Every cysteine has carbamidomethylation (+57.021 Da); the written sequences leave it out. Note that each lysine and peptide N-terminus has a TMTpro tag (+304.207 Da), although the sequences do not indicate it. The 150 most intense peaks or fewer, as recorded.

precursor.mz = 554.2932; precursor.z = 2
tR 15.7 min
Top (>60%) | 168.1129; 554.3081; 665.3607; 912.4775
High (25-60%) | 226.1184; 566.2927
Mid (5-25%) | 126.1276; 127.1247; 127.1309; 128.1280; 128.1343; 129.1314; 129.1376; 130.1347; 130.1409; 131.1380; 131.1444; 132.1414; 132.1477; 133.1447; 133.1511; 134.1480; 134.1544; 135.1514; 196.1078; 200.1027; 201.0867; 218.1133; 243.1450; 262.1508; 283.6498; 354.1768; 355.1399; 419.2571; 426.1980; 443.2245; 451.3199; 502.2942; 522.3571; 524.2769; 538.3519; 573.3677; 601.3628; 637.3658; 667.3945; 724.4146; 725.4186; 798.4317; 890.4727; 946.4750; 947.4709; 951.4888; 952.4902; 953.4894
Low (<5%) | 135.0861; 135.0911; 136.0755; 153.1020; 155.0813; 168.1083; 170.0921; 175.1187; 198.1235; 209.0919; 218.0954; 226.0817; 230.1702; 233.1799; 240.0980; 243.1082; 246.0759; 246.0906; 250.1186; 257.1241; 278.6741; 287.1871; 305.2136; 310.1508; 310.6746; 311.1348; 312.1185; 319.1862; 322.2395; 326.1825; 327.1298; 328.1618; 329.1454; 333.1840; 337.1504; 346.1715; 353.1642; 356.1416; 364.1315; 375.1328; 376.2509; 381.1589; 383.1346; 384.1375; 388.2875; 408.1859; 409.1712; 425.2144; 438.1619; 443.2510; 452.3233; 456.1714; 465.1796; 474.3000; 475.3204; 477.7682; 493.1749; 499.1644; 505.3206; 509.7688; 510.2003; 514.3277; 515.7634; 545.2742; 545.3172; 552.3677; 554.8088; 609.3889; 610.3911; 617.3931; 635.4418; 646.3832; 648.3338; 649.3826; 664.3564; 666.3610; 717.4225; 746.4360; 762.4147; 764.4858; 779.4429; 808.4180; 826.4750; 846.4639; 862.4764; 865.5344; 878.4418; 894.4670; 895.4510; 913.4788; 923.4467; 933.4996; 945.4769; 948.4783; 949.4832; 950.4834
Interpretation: NM(ox)VPQQA
Conf.: 99%
Modified residues: oxidation on M2
Chemical formula: C40[13C]7H79N11[15N]2O15S
Theoretical neutral mass: 1106.5715 Da
Mass error: +0.3 ppm
Bonds covered: 5 of 6
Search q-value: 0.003
Measured neutral mass: 1106.572 Da
Order not shown by the fragments: Q6-A7
Marked peaks: 126.1276 tag reporter | 127.1247 tag reporter | 127.1309 tag reporter | 128.1280 tag reporter | 128.1343 tag reporter | 129.1314 tag reporter | 129.1376 tag reporter | 130.1347 tag reporter | 130.1409 tag reporter | 131.1380 tag reporter | 131.1444 tag reporter | 132.1414 tag reporter | 132.1477 tag reporter | 133.1447 tag reporter | 133.1511 tag reporter | 134.1480 tag reporter | 134.1544 tag reporter | 135.1514 tag reporter | 200.1027 y2-H2O | 201.0867 y2-NH3 | 218.1133 y2 | 305.2136 whole tag | 328.1618 y3-H2O | 329.1454 y3-NH3 | 346.1715 y3 | 354.1768 internal PQQ | 419.2571 b1 | 425.2144 y4-H2O | 426.1980 y4-NH3 | 443.2245 y4 | 502.2942 b2-CH4SO | 566.2927 b2 | 601.3628 b3-CH4SO | 637.3658 a3 | 648.3338 b3-NH3 | 665.3607 b3 | 666.3610 b3 M+1 | 762.4147 b4 | 826.4750 b5-CH4SO | 862.4764 a5 | 890.4727 b5

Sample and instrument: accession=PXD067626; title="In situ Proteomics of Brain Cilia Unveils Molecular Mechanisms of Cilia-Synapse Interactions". The sample material stems from Mus musculus. The sample: extract: streptavidin-enriched biotinylated proteins; fraction: fraction 2. The digesting enzyme was trypsin. Fragmentation technique: HCD.